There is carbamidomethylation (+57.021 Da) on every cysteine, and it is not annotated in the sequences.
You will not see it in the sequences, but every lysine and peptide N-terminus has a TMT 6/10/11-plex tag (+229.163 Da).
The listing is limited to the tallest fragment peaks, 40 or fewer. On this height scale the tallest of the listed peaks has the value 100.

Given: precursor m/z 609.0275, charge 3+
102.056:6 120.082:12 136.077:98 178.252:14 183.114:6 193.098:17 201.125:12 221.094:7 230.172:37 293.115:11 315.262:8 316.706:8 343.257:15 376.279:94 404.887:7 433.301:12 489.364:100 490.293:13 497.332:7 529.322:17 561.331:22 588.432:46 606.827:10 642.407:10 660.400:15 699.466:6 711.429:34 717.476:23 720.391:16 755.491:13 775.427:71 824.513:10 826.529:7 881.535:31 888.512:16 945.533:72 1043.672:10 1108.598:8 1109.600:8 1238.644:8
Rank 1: LM(+15.99)AVDLGYEVIK (firm, 99%)
Modified residues: oxidation on M2; Theoretical neutral mass: 1824.0473 Da; Share of listed intensity explained: 83%; Cleavages seen: 11 of 11; Protein match: Uncharacterized protein (Dhaf_1039, B8FZM5); Residues: 24-35; Precursor neutral mass: 1824.061 Da; Cleavage: one end was not made by the enzyme
Assigned peaks: 489.364 = y2 | 136.077 = imm Y | 376.279 = y1 | 945.533 = b7 | 775.427 = b5 | 588.432 = y3 | 230.172 = cleaved tag | 711.429 = b5-CH4SO | 881.535 = b7-CH4SO | 717.476 = y4 | 561.331 = b3 | 193.098 = internal-GY-CO | 888.512 = b6 | 343.257 = b1 | 660.400 = b4 | 490.293 = b2 | 293.115 = internal-YE | 824.513 = b6-CH4SO | 1109.600 = b8 13C | 315.262 = a1 | 1108.598 = b8 | 221.094 = internal-GY | 497.332 = b3-CH4SO | 102.056 = imm E | 699.466 = y4-H2O

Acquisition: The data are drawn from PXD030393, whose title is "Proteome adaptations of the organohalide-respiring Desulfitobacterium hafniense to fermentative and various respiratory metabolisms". Sample species: Desulfitobacterium hafniense DCB-2. Desulfitobacterium hafniense strain DCB-2 was grown in six conditions (pyruvate fermentation and five respiratory combinations of electron donors: pyruvate, lactate, H2; and acceptors: fumarate, the organohalide 3-chloro-4-hydroxyphenylacetate) to identify proteins linked to each energy metabolism. Triplicate cultures (18 samples) were split over two TMT10plex sets with a pooled bridge channel, each set fractionated into 12 OFF-Gel fractions. The sample: strain: DCB-2; material: cells; extract: OFF-Gel peptide fraction; fraction: 02. The proteins underwent trypsin digestion. Instrument and fragmentation method: Orbitrap Fusion Lumos, HCD.